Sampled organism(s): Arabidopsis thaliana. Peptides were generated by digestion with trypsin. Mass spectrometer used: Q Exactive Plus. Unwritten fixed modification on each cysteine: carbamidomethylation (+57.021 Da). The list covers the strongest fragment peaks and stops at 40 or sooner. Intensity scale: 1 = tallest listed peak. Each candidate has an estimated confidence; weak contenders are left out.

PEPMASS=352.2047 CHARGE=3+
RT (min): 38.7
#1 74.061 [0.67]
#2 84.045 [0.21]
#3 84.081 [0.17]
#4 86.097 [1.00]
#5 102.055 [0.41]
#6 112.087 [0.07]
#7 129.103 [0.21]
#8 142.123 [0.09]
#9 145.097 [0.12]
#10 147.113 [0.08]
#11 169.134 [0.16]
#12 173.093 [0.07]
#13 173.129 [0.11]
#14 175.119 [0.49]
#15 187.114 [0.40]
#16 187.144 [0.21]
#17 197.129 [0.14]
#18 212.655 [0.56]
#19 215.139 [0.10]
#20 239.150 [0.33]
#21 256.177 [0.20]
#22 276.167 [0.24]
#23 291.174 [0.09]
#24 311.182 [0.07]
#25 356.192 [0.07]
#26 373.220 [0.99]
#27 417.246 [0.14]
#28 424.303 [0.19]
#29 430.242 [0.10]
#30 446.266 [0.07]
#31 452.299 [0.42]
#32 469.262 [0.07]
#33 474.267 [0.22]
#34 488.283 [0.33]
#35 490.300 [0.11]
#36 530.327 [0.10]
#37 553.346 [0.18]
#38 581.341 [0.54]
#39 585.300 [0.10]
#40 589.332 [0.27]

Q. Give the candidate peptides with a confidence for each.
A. VRPVETPTR
Conf.: 0.99
Could also be: none

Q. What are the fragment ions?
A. [(74.061, "imm. T"), (84.045, "imm. E-H2O"), (102.055, "imm. E"), (112.087, "imm. R-NH3"), (169.134, "int. PV-CO"), (175.119, "y1"), (187.114, "y3 2+"), (197.129, "int. PV"), (239.150, "b2-NH3"), (256.177, "b2"), (276.167, "y2"), (291.174, "b5 2+"), (356.192, "y3-NH3"), (373.220, "y3"), (424.303, "a4"), (452.299, "b4"), (469.262, "y8-H2O 2+"), (474.267, "y4"), (553.346, "a5"), (581.341, "b5"), (585.300, "y5-H2O")]

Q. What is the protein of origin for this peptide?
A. Beta-glucuronidase (gus, Q93VY4), residues 2 to 10.